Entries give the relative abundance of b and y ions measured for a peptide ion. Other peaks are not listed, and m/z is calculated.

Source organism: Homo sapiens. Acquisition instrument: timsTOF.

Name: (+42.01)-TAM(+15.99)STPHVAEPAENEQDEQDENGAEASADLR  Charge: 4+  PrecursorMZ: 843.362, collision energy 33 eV
- 288.20 (32) "y2+"
- 381.19 (54) "y7++"
- 403.23 (42) "y3+"
- 445.22 (39) "y9++"
- 474.27 (33) "y4+"
- 561.30 (40) "y5+"
- 626.29 (50) "b12++"
- 632.34 (100) "y6+"
- 688.31 (34) "y13++"
- 752.83 (43) "y14++"
- 761.38 (42) "y7+"
- 812.35 (47) "b15++"
- 832.42 (33) "y8+"
- 889.44 (15) "y9+"
- 1003.48 (21) "y10+"
- 1209.00 (17) "y22++"
- 1244.52 (38) "y23++"
- 1247.55 (51) "y12+"
- 1375.61 (13) "y13+"

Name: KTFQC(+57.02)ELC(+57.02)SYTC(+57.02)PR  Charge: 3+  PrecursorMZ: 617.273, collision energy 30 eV
- 272.17 (80) "y2+"
- 397.68 (83) "b6++"
- 472.19 (100) "y7++"
- 533.25 (43) "y4+"
- 696.31 (94) "y5+"
- 783.35 (96) "y6+"
- 794.35 (90) "b6+"
- 907.43 (32) "b7+"
- 943.38 (39) "y7+"

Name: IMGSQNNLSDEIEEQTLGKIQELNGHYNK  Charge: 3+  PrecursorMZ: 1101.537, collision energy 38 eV
- 424.22 (100) "y3+"
- 672.36 (95) "y11++"
- 732.34 (49) "y6+"
- 845.43 (21) "y7+"
- 1102.53 (41) "y9+"
- 1229.59 (63) "b22++"
- 1286.13 (94) "b23++"
- 1529.74 (59) "y27++"

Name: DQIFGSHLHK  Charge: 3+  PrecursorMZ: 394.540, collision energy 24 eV
- 284.17 (85) "y2+"
- 339.69 (68) "y6++"
- 413.22 (56) "y7++"
- 534.31 (76) "y4+"
- 621.35 (51) "y5+"
- 678.37 (66) "y6+"
- 825.44 (100) "y7+"

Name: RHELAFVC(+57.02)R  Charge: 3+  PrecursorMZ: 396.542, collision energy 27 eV
- 294.17 (64) "b2+"
- 304.17 (78) "b5++"
- 383.21 (84) "y6++"
- 434.22 (57) "y3+"
- 536.29 (75) "b4+"
- 581.29 (69) "y4+"
- 607.33 (38) "b5+"
- 652.32 (31) "y5+"
- 754.40 (100) "b6+"
- 765.41 (42) "y6+"
- 894.45 (21) "y7+"

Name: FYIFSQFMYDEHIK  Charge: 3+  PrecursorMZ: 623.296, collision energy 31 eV
- 311.14 (50) "b2+"
- 397.26 (52) "y3+"
- 424.22 (55) "b3+"
- 526.30 (83) "y4+"
- 541.75 (50) "y8++"
- 641.33 (17) "y5+"
- 649.30 (48) "y10++"
- 658.32 (39) "b5+"
- 722.83 (64) "y11++"
- 779.37 (61) "y12++"
- 786.38 (30) "b6+"
- 804.39 (100) "y6+"
- 933.45 (36) "b7+"
- 935.43 (25) "y7+"
- 1064.49 (39) "b8+"
- 1082.50 (22) "y8+"
- 1297.59 (43) "y10+"
- 1444.66 (28) "y11+"

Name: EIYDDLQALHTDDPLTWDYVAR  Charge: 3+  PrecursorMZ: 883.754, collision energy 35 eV
- 243.13 (33) "b2+"
- 246.16 (17) "y2+"
- 345.22 (36) "y3+"
- 405.20 (24) "y6++"
- 406.20 (100) "b3+"
- 455.72 (60) "y7++"
- 508.29 (47) "y4+"
- 512.27 (33) "y8++"
- 521.22 (19) "b4+"
- 560.79 (49) "y9++"
- 599.79 (40) "b10++"
- 618.31 (72) "y10++"
- 623.31 (85) "y5+"
- 636.25 (51) "b5+"
- 650.31 (32) "b11++"
- 707.83 (40) "b12++"
- 726.34 (56) "y12++"
- 749.34 (40) "b6+"
- 765.34 (54) "b13++"
- 794.87 (62) "y13++"
- 809.39 (90) "y6+"
- 813.87 (56) "b14++"
- 851.42 (45) "y14++"
- 870.41 (78) "b15++"
- 877.39 (25) "b7+"
- 886.93 (91) "y15++"
- 910.44 (61) "y7+"
- 920.93 (31) "b16++"
- 948.43 (14) "b8+"
- 950.96 (26) "y16++"
- 1007.51 (46) "y17++"
- 1013.97 (27) "b17++"
- 1023.53 (17) "y8+"
- 1061.52 (19) "b9+"
- 1065.02 (11) "y18++"
- 1120.58 (54) "y9+"
- 1122.53 (94) "y19++"
- 1153.02 (16) "b19++"
- 1198.57 (19) "b10+"
- 1202.55 (36) "b20++"
- 1204.06 (75) "y20++"
- 1235.61 (33) "y10+"
- 1350.63 (18) "y11+"
- 1414.65 (11) "b12+"
- 1451.68 (18) "y12+"
- 1529.68 (11) "b13+"

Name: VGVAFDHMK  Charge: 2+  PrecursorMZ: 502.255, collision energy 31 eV
- 256.17 (56) "b3+"
- 278.15 (52) "y2+"
- 327.20 (95) "b4+"
- 415.21 (63) "y3+"
- 474.27 (35) "b5+"
- 530.24 (54) "y4+"
- 677.31 (70) "y5+"
- 726.36 (25) "b7+"
- 748.34 (67) "y6+"
- 847.41 (74) "y7+"
- 857.40 (25) "b8+"
- 904.43 (100) "y8+"

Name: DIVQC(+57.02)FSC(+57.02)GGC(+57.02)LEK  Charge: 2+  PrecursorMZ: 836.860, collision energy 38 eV
- 229.12 (67) "b2+"
- 276.16 (48) "y2+"
- 328.19 (59) "b3+"
- 389.24 (87) "y3+"
- 456.25 (65) "b4+"
- 549.27 (100) "y4+"
- 606.29 (20) "y5+"
- 616.28 (29) "b5+"
- 663.31 (79) "y6+"
- 763.34 (50) "b6+"
- 823.34 (76) "y7+"
- 850.38 (63) "b7+"
- 910.38 (55) "y8+"
- 1010.41 (33) "b8+"
- 1057.44 (41) "y9+"
- 1067.43 (25) "b9+"
- 1217.47 (88) "y10+"
- 1284.48 (31) "b11+"
- 1345.53 (32) "y11+"
- 1444.60 (26) "y12+"

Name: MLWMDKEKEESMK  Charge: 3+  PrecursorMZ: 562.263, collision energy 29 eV
- 245.13 (13) "b2+"
- 365.19 (21) "y3+"
- 376.19 (27) "y6++"
- 431.21 (25) "b3+"
- 494.23 (37) "y4+"
- 504.76 (19) "y8++"
- 562.25 (41) "b4+"
- 562.27 (29) "y9++"
- 623.27 (27) "y5+"
- 627.79 (46) "y10++"
- 677.28 (19) "b5+"
- 720.83 (100) "y11++"
- 751.37 (19) "y6+"
- 777.37 (50) "y12++"
- 880.41 (38) "y7+"
- 934.42 (19) "b7+"
- 1008.50 (8) "y8+"
- 1123.53 (22) "y9+"
- 1191.55 (9) "b9+"
- 1254.57 (11) "y10+"

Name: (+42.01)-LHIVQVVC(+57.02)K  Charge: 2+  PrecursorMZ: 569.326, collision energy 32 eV
- 293.16 (82) "b2+"
- 307.14 (81) "y2+"
- 406.21 (60) "y3+"
- 406.24 (53) "b3+"
- 505.28 (50) "y4+"
- 505.31 (94) "b4+"
- 633.34 (39) "y5+"
- 633.37 (62) "b5+"
- 732.41 (100) "y6+"
- 732.44 (59) "b6+"
- 831.51 (17) "b7+"
- 845.49 (69) "y7+"
- 982.55 (32) "y8+"

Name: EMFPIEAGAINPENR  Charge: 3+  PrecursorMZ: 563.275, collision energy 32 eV
- 258.13 (52) "y4++"
- 261.09 (41) "b2+"
- 289.16 (48) "y2+"
- 408.16 (27) "b3+"
- 418.20 (57) "y3+"
- 505.21 (35) "b4+"
- 515.26 (100) "y4+"
- 618.30 (12) "b5+"
- 629.30 (82) "y5+"
- 640.83 (30) "y12++"
- 742.38 (41) "y6+"
- 747.34 (40) "b6+"
- 813.42 (27) "y7+"
- 870.44 (50) "y8+"
- 875.40 (39) "b8+"
- 941.48 (16) "y9+"
- 946.43 (25) "b9+"
- 1059.52 (13) "b10+"
- 1070.52 (53) "y10+"
- 1183.61 (42) "y11+"

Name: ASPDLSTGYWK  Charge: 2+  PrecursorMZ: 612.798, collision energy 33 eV
- 333.19 (40) "y2+"
- 371.16 (42) "b4+"
- 484.24 (47) "b5+"
- 496.26 (46) "y3+"
- 553.28 (36) "y4+"
- 571.27 (37) "b6+"
- 654.32 (100) "y5+"
- 729.34 (38) "b8+"
- 741.36 (54) "y6+"
- 854.44 (45) "y7+"
- 892.40 (23) "b9+"
- 969.47 (65) "y8+"
- 1066.52 (51) "y9+"
- 1078.48 (47) "b10+"
- 1153.55 (28) "y10+"

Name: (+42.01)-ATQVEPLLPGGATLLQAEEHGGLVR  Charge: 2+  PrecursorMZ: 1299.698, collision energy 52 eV
- 442.23 (100) "b4+"
- 501.31 (39) "y5+"
- 571.27 (17) "b5+"
- 638.37 (42) "y6+"
- 781.41 (27) "b7+"
- 894.49 (38) "b8+"